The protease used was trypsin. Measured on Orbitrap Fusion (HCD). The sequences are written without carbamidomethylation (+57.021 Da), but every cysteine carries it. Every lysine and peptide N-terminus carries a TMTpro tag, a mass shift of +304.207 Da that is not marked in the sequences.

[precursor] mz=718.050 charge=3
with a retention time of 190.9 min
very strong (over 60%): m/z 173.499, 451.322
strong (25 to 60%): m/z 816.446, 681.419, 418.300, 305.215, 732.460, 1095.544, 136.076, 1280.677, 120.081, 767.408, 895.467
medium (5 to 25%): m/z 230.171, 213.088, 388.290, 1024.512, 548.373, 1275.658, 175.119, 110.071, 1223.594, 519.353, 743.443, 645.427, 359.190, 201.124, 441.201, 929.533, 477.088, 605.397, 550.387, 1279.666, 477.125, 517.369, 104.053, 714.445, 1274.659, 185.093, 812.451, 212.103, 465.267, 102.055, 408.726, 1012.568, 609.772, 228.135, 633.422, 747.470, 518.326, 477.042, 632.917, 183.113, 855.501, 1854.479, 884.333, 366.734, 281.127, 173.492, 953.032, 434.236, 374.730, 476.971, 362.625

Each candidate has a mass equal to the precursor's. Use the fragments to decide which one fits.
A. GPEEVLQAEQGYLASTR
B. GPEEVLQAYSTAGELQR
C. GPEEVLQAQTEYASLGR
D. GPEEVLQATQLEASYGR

Answer: A
Compare the matched b and y ions: 9 for A, 6 for B, 6 for C and 6 for D.

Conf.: 0.90
Fragment matches:
y1	175.119
y4	434.236
y7	767.408
y8	895.467
y9	1024.512
y10	1095.544
y11	1223.594
b5	816.446
b6	929.533
Imm-E	102.055
Imm-Y	136.076
whole tag	305.215